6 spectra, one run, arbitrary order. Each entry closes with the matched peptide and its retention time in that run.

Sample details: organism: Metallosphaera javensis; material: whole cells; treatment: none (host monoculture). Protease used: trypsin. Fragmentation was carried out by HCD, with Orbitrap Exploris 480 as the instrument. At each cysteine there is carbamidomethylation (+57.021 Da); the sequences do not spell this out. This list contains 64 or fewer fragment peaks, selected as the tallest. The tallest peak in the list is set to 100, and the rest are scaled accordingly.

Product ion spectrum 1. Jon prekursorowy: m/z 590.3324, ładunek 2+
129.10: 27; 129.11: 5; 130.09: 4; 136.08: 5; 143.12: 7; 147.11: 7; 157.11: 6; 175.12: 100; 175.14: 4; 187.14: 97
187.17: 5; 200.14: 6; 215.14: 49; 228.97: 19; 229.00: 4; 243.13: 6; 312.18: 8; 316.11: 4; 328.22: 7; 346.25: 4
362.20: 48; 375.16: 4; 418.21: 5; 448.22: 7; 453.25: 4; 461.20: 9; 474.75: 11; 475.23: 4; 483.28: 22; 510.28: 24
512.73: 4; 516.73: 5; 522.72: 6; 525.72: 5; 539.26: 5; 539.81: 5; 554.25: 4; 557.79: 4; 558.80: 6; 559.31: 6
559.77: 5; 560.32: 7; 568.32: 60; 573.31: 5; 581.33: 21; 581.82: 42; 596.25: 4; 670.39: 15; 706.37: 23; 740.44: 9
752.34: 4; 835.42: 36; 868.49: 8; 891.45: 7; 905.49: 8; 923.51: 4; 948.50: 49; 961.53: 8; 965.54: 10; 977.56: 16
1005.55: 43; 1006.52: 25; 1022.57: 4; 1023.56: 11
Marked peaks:
- y1, 175.12
- a2, 187.14
- y8-NH3, 948.50
- b2, 215.14
- y6++, 362.20
- b9, 1005.55
- parent-NH3++, 581.82
- y7-NH3, 835.42
- y4, 510.28
- y6-NH3, 706.37
- y8++, 483.28
- parent-H2O++, 581.33
- a9, 977.56
- b6, 670.39
- y8-NH3++, 474.75
- y8, 965.54
- b8, 868.49
- y2, 312.18
- b3, 328.22
- internal IE, 243.13
- y1-H2O, 157.11
- y9++, 539.81
- y7-NH3++, 418.21
- imm R, 129.11
Candidate: TIIEGRPTHR, probability 0.99
tR = 17.8 min

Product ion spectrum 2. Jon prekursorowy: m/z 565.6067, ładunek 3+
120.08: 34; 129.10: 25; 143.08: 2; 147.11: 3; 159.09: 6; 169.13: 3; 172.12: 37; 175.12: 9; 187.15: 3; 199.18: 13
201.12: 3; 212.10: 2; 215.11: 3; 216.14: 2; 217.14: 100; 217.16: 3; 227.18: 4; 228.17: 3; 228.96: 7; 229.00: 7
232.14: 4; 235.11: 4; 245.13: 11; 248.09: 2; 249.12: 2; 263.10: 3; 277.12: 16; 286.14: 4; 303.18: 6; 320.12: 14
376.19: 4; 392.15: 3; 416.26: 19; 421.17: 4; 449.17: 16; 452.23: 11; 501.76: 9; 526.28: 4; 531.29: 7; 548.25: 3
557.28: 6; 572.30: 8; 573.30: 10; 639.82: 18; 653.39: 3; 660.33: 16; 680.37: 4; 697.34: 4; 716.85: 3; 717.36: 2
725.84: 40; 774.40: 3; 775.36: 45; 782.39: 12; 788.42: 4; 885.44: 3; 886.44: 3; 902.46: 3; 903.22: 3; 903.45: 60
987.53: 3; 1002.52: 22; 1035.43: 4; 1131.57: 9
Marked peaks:
- a2, 217.14
- y8, 903.45
- y7, 775.36
- y13++, 725.84
- imm F, 120.08
- y9, 1002.52
- y4, 416.26
- y11++, 639.82
- y6, 660.33
- internal FE, 277.12
- internal GDFE, 449.17
- internal GDF, 320.12
- y14++, 782.39
- y8++, 452.23
- b2, 245.13
- y9++, 501.76
- y10, 1131.57
- y1, 175.12
- y5, 531.29
- y10-H2O++, 557.28
- y3, 303.18
- y12++, 697.34
- internal DF-CO, 235.11
- y2, 232.14
- internal FEV, 376.19
- internal VK, 228.17
- internal DF, 263.10
- y13-H2O++, 716.85
- y8-H2O, 885.44
- internal DFE, 392.15
- y2-NH3, 215.11
- internal FE-CO, 249.12
Candidate: MIGDFEVKDEDLAGR, probability 0.99
tR = 46.0 min

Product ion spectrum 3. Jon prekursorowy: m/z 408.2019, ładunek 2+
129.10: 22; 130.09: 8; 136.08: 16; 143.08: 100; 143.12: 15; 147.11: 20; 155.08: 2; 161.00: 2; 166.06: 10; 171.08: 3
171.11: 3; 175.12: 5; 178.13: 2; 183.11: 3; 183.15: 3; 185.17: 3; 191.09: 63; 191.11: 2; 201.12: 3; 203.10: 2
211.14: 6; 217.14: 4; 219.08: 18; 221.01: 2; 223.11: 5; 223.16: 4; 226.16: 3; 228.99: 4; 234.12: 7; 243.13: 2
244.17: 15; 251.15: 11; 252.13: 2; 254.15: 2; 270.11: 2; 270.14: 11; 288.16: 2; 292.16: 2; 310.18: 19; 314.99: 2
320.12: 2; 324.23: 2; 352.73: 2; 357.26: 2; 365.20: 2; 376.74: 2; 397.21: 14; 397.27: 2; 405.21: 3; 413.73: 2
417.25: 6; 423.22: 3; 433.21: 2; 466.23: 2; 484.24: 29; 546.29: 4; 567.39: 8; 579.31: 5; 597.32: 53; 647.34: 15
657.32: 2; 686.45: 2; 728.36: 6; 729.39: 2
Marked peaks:
- a2, 191.09
- y5, 597.32
- y4, 484.24
- y1-H2O, 129.10
- y1, 147.11
- y2, 310.18
- b2, 219.08
- imm Y, 136.08
- y3, 397.21
- internal LSS-H2O, 270.14
- y1-NH3, 130.09
- y6, 728.36
- y5-H2O, 579.31
- internal LS, 201.12
- internal LS-H2O, 183.11
- internal LSS, 288.16
- y2-H2O, 292.16
- y4-H2O, 466.23
Candidate: SMLSSYK, probability 0.99
tR = 25.7 min

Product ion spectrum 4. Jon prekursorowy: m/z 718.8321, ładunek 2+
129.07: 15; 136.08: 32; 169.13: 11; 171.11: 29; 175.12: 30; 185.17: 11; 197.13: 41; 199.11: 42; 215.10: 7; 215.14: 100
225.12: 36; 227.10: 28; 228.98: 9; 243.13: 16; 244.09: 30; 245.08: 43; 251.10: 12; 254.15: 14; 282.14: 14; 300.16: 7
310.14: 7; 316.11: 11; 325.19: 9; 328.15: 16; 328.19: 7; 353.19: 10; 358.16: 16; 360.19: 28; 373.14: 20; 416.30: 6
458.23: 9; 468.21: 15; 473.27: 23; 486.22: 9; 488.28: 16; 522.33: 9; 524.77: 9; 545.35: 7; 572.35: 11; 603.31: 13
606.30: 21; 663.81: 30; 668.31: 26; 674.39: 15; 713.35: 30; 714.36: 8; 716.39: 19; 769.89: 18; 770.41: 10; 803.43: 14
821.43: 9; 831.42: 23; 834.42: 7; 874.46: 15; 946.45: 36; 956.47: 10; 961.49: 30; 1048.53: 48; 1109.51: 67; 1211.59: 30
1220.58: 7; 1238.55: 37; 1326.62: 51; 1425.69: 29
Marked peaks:
- y9, 1109.51
- b2, 199.11
- y10, 1238.55
- y8, 946.45
- imm Y, 136.08
- y1, 175.12
- a2, 171.11
- y11++, 668.31
- y7, 831.42
- y6, 716.39
- y4, 488.28
- b3, 328.15
- internal LDE, 358.16
- y5, 603.31
- internal DEA, 316.11
- b3-H2O, 310.14
- a3, 300.16
Candidate: TPEYDDLDEALR, probability 0.99
tR = 49.6 min

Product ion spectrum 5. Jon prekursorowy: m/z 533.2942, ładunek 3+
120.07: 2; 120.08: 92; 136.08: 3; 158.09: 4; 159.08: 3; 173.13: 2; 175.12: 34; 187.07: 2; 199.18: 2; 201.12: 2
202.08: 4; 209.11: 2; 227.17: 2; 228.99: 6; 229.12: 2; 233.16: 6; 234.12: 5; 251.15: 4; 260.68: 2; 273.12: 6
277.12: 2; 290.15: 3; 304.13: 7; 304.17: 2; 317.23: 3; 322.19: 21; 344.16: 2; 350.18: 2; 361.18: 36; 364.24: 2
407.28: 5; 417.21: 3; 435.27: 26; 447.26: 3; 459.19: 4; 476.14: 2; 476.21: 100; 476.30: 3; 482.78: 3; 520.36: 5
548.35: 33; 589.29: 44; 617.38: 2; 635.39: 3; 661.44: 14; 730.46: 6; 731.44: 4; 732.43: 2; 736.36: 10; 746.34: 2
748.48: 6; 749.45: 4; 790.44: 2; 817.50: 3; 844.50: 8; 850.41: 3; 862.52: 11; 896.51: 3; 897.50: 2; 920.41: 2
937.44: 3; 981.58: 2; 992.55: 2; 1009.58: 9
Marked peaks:
- y4, 476.21
- imm F, 120.08
- y5, 589.29
- y3, 361.18
- y1, 175.12
- b5, 548.35
- b4, 435.27
- b3, 322.19
- b6, 661.44
- b8, 862.52
- y6, 736.36
- b9, 1009.58
- b8-H2O, 844.50
- y2-NH3, 273.12
- b7, 748.48
- b7-H2O, 730.46
- a4, 407.28
- a5, 520.36
- y4-NH3, 459.19
- y1-NH3, 158.09
- internal HL, 251.15
- internal SN, 202.08
- y8, 937.44
- y2, 290.15
- y7, 850.41
- internal DA-CO, 159.08
- y3-NH3, 344.16
- internal LI-CO, 199.18
- internal ID, 229.12
- internal IS, 201.12
- internal DA, 187.07
- internal HLI, 364.24
- a9, 981.58
- y8-NH3, 920.41
- internal IS-CO, 173.13
- b9-NH3, 992.55
- b3-H2O, 304.17
- internal LI, 227.17
Candidate: LAHLIISNFIDADR, probability 0.99
tR = 57.7 min

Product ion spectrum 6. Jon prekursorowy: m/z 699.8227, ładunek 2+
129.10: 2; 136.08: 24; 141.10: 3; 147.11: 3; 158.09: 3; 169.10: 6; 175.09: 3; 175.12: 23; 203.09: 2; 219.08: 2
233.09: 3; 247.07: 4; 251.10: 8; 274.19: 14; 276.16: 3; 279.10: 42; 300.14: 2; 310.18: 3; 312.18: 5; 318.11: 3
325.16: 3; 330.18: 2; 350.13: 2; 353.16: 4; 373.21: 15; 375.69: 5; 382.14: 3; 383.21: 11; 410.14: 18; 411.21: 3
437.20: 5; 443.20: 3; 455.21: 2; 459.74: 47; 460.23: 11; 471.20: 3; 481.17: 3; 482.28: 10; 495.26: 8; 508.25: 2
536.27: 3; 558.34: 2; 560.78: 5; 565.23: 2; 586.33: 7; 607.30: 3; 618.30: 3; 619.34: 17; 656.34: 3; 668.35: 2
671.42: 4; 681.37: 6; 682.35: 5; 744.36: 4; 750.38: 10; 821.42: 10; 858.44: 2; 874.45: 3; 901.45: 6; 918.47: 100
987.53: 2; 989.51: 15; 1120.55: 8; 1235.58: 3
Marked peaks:
- y8, 918.47
- y8++, 459.74
- b2, 279.10
- imm Y, 136.08
- y1, 175.12
- b3, 410.14
- y5, 619.34
- y9, 989.51
- y3, 383.21
- y6, 750.38
- y7, 821.42
- y4, 482.28
- a2, 251.10
- y9++, 495.26
- y10, 1120.55
- y8-NH3, 901.45
- internal AP, 169.10
- internal PAMH, 437.20
- y2, 312.18
- y10++, 560.78
- y6++, 375.69
- internal DM, 247.07
- internal DMA, 318.11
- y11, 1235.58
- internal AP-CO, 141.10
- y7++, 411.21
- internal PAMHVA, 607.30
- internal MA-CO, 175.09
- y1-NH3, 158.09
- internal PAMHV, 536.27
- b4, 481.17
- y11++, 618.30
- a3, 382.14
- internal MA, 203.09
- internal MAP, 300.14
- internal DM-CO, 219.08
Candidate: YDMAPAMHVAHR, probability 0.99
tR = 26.0 min